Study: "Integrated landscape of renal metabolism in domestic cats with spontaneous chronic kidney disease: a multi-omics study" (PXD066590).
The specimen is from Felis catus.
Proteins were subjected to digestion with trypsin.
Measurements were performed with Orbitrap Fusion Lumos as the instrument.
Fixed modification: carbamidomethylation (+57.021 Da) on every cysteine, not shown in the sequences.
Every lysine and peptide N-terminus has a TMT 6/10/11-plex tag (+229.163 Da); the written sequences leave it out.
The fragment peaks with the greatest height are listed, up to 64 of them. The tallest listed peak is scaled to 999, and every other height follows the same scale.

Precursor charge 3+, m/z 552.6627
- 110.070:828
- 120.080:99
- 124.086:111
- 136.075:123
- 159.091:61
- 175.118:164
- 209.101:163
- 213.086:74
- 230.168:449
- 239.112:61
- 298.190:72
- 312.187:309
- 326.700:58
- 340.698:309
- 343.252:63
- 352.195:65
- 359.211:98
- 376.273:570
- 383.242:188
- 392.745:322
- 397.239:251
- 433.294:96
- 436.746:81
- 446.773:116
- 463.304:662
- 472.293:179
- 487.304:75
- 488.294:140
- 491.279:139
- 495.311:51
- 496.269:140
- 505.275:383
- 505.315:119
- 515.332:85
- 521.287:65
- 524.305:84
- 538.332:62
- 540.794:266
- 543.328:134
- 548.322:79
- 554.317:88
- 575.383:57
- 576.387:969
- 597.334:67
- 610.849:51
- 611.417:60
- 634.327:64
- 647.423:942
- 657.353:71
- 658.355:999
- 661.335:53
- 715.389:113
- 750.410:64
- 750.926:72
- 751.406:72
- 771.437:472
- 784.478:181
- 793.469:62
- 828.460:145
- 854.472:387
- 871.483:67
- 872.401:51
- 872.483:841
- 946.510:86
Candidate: EIADITHALSK
Posterior probability: 0.99
PTMs: only the fixed ones | Calculated mass: 1654.9660 Da | Mass error: +0.2 ppm | Cleavages seen: 10 of 10 | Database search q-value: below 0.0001 | From protein: Rab3 GTPase-activating protein catalytic subunit (RAB3GAP1, A0ABI7YCG6) | Protein positions: 406-416 | Organism: Felis catus | Neutral mass: 1654.966 Da | Residues whose order the peaks leave open: none
Ions assigned: 376.273 is y1+, 463.304 is y2+, 576.387 is y3+, 647.423 is y4+, 784.478 is y5+, 392.745 is y5++, 359.211 is b1+, 472.293 is b2+, 543.328 is b3+, 658.355 is b4+, 771.437 is b5+, 872.483 is b6+, 505.275 is b7++, 540.794 is b8++, 597.334 is b9++, 548.322 is y8-H2O++, 854.472 is b6-H2O+, 496.269 is b7-H2O++, 515.332 is a3+, 209.101 is int. HA, 239.112 is int. TH, 352.195 is int. ITH, 110.070 is Imm-H, 230.168 is tag ion